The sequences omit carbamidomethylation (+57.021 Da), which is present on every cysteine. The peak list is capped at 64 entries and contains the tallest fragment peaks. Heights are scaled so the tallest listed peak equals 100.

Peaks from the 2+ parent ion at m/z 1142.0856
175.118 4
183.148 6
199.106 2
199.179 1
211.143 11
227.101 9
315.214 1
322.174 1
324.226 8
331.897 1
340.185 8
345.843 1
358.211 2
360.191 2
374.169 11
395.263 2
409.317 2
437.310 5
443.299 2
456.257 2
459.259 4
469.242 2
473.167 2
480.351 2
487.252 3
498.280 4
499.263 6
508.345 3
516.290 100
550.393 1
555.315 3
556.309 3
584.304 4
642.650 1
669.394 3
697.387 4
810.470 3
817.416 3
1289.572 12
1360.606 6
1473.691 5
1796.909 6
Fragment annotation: {"y1": 175.12, "y4": 516.29, "y7": 817.42, "y11": 1289.57, "y12": 1360.61, "y13": 1473.69, "y16": 1796.91, "b2": 211.14, "b3": 340.19, "b4": 487.25, "b5": 584.30, "b6": 697.39, "b7": 810.47, "y4-H2O": 498.28, "y4-NH3": 499.26, "b3-H2O": 322.17, "b4-H2O": 469.24, "a2": 183.15, "a4": 459.26, "a5": 556.31, "a6": 669.39, "PE-CO internal": 199.11, "PE internal": 227.10, "PLL internal": 324.23, "FPL internal": 358.21, "PEF internal": 374.17, "LLAP internal": 395.26, "PLLL internal": 437.31, "PMED internal": 473.17, "PLLLA internal": 508.35}
Top candidate: LPEFPLLLAPMEDVSDPPFR
Confidence in the match: 0.99
Alternatives: none close
PTMs: none
Theoretical neutral mass: 2282.1657 Da
Explained intensity: 92%
Cleavages seen: 11 of 19
Protein match: tRNA-dihydrouridine synthase (Fjoh_1074, A5FL15)
Location: 11-30
Specificity: one end was not made by the enzyme
Order not fixed by the main ion series: L1-P2, P10-D13, V14-D16, P17-F19

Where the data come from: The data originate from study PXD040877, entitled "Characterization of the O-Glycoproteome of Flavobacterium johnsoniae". Species sampled: Flavobacterium johnsoniae UW101. The sample was digested using trypsin. Data acquired on Orbitrap Fusion Lumos.